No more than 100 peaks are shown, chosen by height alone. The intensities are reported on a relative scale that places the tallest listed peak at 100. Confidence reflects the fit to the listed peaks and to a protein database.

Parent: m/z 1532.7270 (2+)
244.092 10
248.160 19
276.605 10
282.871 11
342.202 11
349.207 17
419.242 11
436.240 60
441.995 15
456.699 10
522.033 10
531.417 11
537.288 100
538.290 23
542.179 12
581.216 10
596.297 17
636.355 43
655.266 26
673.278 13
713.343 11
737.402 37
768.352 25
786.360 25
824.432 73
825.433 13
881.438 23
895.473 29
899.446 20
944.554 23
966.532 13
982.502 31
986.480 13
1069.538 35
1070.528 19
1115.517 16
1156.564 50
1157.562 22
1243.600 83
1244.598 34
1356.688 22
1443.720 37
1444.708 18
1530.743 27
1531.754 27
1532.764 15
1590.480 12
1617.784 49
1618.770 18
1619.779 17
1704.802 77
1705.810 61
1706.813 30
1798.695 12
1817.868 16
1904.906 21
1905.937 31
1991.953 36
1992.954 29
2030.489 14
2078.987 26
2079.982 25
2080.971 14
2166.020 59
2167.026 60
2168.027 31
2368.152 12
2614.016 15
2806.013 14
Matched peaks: 248.160 [y2 +TK] | 349.207 [y3 +T] | 436.240 [y4 +S] | 537.288 [y5 +T] | 636.355 [y6 +V] | 737.402 [y7 +T] | 824.432 [y8 +S] | 895.473 [y9 +A] | 982.502 [y10 +S] | 1069.538 [y11 +S] | 1156.564 [y12 +S] | 1243.600 [y13 +S] | 1356.688 [y14 +L] | 1443.720 [y15 +S] | 1530.743 [y16 +S] | 1617.784 [y17 +S] | 1704.802 [y18 +S] | 1904.906 [y20 +SL] | 1991.953 [y21 +S] | 2078.987 [y22 +S] | 2166.020 [y23 +S] | 342.202 [b3 +LLD] | 786.360 [b9] | 899.446 [b10 +I] | 986.480 [b11 +S] | 768.352 [b9-H2O] | 881.438 [b10-H2O] | 244.092 [int(GEG)] | 538.290 [y5 isotope] | 825.433 [y8 isotope] | 1157.562 [y12 isotope] | 1244.598 [y13 isotope] | 1531.754 [y16 isotope] | 1532.764 [y16 2nd isotope] | 1705.810 [y18 isotope] | 1706.813 [y18 2nd isotope] | 1992.954 [y21 isotope] | 2079.982 [y22 isotope] | 2080.971 [y22 2nd isotope] | 2167.026 [y23 isotope] | 2168.027 [y23 2nd isotope]
Peptide matches:
#1 LLDGEGGGSISSSSLSSSSLSSSSASTVTSTTK (90%)
Elemental formula: C122H210N34O57
Explained intensity: 77%
Bond coverage: 23 of 32
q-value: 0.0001
Taxon: Sparus aurata
Neutral mass: 3063.439 Da
Order not fixed by the main ion series: L1-D3, G4-S9, S14-L15, T32-K33

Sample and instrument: Organism: Sparus aurata. Sample conditions: material: skin mucus; treatment: hypoxia. The protein sample was treated with trypsin for digestion. The data come from Q Exactive.